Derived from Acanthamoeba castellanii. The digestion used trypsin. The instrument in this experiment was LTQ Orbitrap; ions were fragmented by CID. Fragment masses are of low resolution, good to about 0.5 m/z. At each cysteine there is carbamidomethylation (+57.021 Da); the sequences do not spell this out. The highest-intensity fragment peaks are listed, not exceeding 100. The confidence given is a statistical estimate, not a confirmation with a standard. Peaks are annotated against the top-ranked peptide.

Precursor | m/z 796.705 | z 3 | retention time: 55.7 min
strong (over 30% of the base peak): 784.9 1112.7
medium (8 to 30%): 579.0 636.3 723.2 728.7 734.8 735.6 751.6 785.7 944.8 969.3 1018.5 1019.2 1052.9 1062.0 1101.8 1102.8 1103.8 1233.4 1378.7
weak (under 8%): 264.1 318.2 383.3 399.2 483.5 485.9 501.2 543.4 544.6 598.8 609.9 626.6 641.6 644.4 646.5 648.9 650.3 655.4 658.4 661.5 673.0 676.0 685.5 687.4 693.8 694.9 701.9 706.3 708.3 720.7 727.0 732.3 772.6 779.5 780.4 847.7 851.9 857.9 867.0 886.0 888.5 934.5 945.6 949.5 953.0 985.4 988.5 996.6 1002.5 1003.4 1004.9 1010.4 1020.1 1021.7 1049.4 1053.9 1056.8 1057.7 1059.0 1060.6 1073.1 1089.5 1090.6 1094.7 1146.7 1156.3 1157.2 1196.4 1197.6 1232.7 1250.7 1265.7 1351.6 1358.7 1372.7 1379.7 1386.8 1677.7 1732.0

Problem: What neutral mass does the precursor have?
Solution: The neutral mass is 2387.093 Da, from (m/z − 1.00728) × 3.

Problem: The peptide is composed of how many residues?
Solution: Residue count: 21.

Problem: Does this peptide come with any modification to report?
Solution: No reportable modification.

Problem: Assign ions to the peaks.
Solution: 772.6 (y6+), 1002.5 (y8+), 1232.7 (y10+), 723.2 (y12++), 1101.8 (y19++), 383.3 (b4+), 847.7 (b8+), 579.0 (b11++), 1386.8 (b13+), 751.6 (b14++), 1732.0 (b16+), 1062.0 (b19++), 483.5 (y4-H2O+), 1052.9 (b19-H2O++), 734.8 (b7+ or y19+++), 944.8 (b9+ or b17++), 1003.4 (y8+ M+1)

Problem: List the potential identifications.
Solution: ADPVVDHLPLVDDDDDRFSTF (confidence 0.99)